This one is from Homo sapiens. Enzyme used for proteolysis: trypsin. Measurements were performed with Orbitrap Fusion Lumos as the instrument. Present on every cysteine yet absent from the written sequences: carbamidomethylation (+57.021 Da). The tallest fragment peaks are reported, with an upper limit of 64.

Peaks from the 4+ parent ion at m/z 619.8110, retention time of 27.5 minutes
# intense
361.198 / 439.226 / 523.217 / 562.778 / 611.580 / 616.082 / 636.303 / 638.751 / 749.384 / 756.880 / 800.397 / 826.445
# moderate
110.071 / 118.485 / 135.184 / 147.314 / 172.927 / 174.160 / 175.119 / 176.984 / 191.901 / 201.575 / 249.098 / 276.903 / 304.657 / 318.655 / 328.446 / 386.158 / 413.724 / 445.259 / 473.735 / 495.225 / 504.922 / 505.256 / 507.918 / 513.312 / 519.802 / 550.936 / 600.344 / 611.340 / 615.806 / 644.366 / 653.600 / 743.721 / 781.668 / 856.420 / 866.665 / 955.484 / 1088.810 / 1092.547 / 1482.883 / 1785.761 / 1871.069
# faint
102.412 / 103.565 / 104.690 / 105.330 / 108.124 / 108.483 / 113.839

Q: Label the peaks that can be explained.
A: 175.119 -> y1; 513.312 -> y4; 600.344 -> y5; 826.445 -> y7; 413.724 -> y7(2+); 955.484 -> y8; 1092.547 -> y9; 756.880 -> y13(2+); 504.922 -> y13(3+); 800.397 -> y14(2+); 249.098 -> b2; 386.158 -> b3; 523.217 -> b4; 636.303 -> b5; 318.655 -> b5(2+); 749.384 -> b6; 439.226 -> b7(2+); 507.918 -> b13(3+); 550.936 -> b14(3+); 473.735 -> b8-18(2+); 615.806 -> b11-17(2+); 495.225 -> a4; 110.071 -> imm H; 505.256 -> y13(3+) M+1

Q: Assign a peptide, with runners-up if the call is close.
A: [Gln->pyro-Glu]-QHHHLLQSPVSHHEPESPQLR
Probability: 99%

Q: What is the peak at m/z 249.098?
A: Peak m/z 249.098 -> b2: the first 2 residues (QH), charge 1+.

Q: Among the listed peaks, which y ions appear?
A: y1, y4, y5, y7, y8, y9, y13 and y14.